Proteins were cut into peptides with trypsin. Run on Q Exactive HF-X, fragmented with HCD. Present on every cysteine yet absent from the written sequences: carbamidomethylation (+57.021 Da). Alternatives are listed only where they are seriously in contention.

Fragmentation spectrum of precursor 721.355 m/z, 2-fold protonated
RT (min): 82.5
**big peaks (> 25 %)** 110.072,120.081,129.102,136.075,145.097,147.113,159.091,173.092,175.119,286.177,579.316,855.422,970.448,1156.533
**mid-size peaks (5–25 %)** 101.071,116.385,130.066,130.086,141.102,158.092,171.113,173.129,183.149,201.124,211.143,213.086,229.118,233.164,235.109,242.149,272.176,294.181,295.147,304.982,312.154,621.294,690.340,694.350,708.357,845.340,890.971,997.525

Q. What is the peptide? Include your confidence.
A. TALWDFEPTSFK, 99%

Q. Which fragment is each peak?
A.
| m/z | ion |
|---|---|
| 147.113 | y1 +K |
| 294.181 | y2 +F |
| 579.316 | y5 +PTS |
| 708.357 | y6 +E |
| 855.422 | y7 +F |
| 970.448 | y8 +D |
| 1156.533 | y9 +W |
| 173.092 | b2 +TA |
| 286.177 | b3 +L |
| 129.102 | y1-H2O |
| 130.086 | y1-NH3 |
| 690.340 | y6-H2O |
| 145.097 | a2 |
| 235.109 | internal SF |
| 120.081 | imm(F) |
| 159.091 | imm(W) |

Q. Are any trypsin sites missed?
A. Zero missed sites.

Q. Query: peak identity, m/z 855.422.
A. Ion y7 is the peak at m/z 855.422: the last 7 residues (FEPTSFK), charge 1+.

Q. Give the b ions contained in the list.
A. b2 and b3.

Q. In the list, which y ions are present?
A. y1, y2, y5, y6, y7, y8 and y9.